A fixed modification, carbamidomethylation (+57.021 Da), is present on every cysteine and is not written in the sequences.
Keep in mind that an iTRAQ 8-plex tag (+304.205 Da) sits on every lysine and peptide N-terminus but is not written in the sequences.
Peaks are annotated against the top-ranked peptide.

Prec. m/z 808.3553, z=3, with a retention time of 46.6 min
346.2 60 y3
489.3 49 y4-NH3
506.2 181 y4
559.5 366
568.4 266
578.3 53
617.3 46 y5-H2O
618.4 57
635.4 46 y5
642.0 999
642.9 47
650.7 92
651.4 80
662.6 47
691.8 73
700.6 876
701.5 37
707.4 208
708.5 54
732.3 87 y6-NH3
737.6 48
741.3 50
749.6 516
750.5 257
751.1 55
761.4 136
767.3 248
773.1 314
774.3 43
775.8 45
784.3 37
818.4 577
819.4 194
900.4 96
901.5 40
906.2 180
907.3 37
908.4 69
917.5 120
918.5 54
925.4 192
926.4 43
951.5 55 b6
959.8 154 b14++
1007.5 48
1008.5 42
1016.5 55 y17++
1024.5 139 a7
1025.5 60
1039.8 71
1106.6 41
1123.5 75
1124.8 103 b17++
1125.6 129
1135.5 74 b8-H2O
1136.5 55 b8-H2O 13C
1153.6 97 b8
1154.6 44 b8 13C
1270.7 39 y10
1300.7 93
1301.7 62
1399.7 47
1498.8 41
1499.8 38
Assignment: SSDEPMTTYVVCNECGNR, probability 90%
Modifications: only the fixed ones | Molecular formula: C90[13C]7H155N28[15N]O37S3 | Calculated monoisotopic mass: 2422.0506 Da | Precursor mass error: -2.7 ppm | Explained intensity: 15% | Bond coverage: 7 of 17 | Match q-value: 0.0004 | Protein match: Transcription elongation factor A protein 2 (Tcea2, Q63799) | Precursor neutral mass: 2422.044 Da | Order not fixed by the main ion series: S2-M6, Y9-N13, G16-N17

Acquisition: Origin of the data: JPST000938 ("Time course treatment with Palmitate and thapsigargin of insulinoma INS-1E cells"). The sample material stems from Rattus rattus. Sample conditions: material: INS-1E insulinoma cells; strain: INS-1E. The protein sample was treated with trypsin for digestion. Acquisition: CID on LTQ Orbitrap Velos. Fragment masses are of low resolution, good to about 0.5 m/z.